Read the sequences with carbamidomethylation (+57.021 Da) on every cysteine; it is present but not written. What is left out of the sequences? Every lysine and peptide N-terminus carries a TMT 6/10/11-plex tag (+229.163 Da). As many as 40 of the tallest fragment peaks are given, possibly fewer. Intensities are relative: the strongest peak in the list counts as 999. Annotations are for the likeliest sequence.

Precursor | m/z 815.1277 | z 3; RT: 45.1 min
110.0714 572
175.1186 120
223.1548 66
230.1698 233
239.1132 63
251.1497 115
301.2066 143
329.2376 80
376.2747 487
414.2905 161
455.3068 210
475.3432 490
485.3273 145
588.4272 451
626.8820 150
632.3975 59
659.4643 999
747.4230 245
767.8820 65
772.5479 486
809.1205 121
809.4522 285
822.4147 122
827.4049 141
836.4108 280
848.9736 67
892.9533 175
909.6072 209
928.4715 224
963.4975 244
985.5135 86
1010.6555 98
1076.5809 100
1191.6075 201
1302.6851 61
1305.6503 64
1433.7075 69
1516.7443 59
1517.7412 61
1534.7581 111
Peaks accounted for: 376.2747 = y1, 475.3432 = y2, 588.4272 = y3, 659.4643 = y4, 772.5479 = y5, 909.6072 = y6, 455.3068 = y6^2+, 1010.6555 = y7, 626.8820 = y9^2+, 848.9736 = y13^2+, 301.2066 = b1, 414.2905 = b2, 485.3273 = b3, 632.3975 = b4, 747.4230 = b5, 963.4975 = b7, 1076.5809 = b8, 1191.6075 = b9, 1305.6503 = b10, 1433.7075 = b11, 1534.7581 = b12, 836.4108 = b13^2+, 892.9533 = b14^2+, 928.4715 = b15^2+, 1516.7443 = b12-H2O, 1517.7412 = b12-NH3, 827.4049 = b13-H2O^2+, 809.1205 = prec-H2O^3+, 809.4522 = prec-NH3^3+, 223.1548 = internal HL-CO, 239.1132 = internal TH, 251.1497 = internal HL, 110.0714 = Imm-H, 230.1698 = whole tag
First choice: AIAFDSEIDNQTHLAIVK
Chance of being right: 99%
Mods: only the fixed ones; Elemental formula: C104[13C]8H181N25[15N]2O33; Precursor error: +3.6 ppm; Protein's organism: Oceanidesulfovibrio marinus; Observed mass: 2442.361 Da; Residues whose order the peaks leave open: S6-E7

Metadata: Derived from Oceanidesulfovibrio marinus. Sample conditions: run type: fraction series; strain: CS1; material: cells. The sample was digested using trypsin. MS2 spectra: HCD, acquired on Q Exactive Plus.